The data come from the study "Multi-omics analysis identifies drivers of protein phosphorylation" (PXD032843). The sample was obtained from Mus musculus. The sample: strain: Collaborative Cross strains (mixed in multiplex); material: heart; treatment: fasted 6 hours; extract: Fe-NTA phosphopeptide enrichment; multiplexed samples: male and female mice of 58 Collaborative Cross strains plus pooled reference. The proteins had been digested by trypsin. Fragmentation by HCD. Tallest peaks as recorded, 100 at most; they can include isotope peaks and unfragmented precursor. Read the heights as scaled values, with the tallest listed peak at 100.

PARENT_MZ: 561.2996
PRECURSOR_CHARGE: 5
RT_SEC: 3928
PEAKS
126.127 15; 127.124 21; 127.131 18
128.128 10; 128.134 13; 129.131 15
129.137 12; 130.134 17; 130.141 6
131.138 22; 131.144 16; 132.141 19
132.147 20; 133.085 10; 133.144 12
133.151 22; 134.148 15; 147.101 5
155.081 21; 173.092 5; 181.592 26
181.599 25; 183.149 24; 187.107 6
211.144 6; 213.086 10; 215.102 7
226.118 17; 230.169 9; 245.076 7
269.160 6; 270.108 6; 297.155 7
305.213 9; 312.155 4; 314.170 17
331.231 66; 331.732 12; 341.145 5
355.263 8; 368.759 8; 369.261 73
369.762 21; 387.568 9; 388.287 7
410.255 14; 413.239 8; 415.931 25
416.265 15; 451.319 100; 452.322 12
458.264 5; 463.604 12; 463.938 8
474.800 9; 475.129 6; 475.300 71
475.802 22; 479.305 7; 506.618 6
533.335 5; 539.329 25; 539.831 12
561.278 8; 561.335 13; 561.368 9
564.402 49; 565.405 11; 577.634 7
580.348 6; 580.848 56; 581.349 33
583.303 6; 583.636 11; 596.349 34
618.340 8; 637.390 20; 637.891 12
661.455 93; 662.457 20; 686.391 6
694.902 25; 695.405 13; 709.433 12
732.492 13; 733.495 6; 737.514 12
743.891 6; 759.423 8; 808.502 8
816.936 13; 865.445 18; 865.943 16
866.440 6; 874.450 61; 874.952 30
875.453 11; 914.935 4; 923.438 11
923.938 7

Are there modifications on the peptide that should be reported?
Yes. Mods: a TMTpro tag on the N-terminus, a TMTpro tag on K1, phosphorylation on T5 and a TMTpro tag on K17.

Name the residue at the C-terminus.
K = lysine.

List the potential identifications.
{"(+304.21)-K(+304.21)PDQT(+79.97)LDEDDPGAAPLK(+304.21)": "99%"}

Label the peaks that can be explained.
126.127  reporter
127.124  reporter
127.131  reporter
128.128  reporter
128.134  reporter
129.131  reporter
129.137  reporter
130.134  reporter
130.141  reporter
131.138  reporter
131.144  reporter
132.141  reporter
132.147  reporter
133.144  reporter
133.151  reporter
134.148  reporter
155.081  int(PG)
183.149  int(PL-CO)
211.144  int(PL)
213.086  int(PD)
226.118  int(PGA)
245.076  int(DE)
270.108  int(DPG)
297.155  int(PGAA)
305.213  tag ion
331.231  y3²⁺
331.732  y3²⁺ iso1
341.145  int(PDQ)
369.261  b1²⁺
369.762  b1²⁺ iso1
451.319  y1
452.322  y1 iso1
475.129  int(DEDD)
475.300  b3²⁺
475.802  b3²⁺ iso1
479.305  y7²⁺
539.329  b4²⁺
539.831  b4²⁺ iso1
564.402  y2
565.405  y2 iso1
580.848  b5-H3PO4²⁺
581.349  b5-H3PO4²⁺ iso1
637.390  b6-H3PO4²⁺
637.891  b6-H3PO4²⁺ iso1
661.455  y3
662.457  y3 iso1
694.902  b7-H3PO4²⁺
695.405  b7-H3PO4²⁺ iso1
732.492  y4
733.495  y4 iso1
737.514  b1
743.891  b7²⁺
759.423  b8-H3PO4²⁺
816.936  b9-H3PO4²⁺
874.450  b10-H3PO4²⁺
874.952  b10-H3PO4²⁺ iso1
875.453  b10-H3PO4²⁺ iso2
923.438  b10²⁺
923.938  b10²⁺ iso1

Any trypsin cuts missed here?
None present.

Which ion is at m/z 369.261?
m/z 369.261 is identified as b1²⁺, representing the first residue (K), charge 2+.

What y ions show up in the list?
y1, y2, y3, y4 and y7.

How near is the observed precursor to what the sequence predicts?
The theoretical m/z is 561.3007, which gives an error of -1.9 ppm.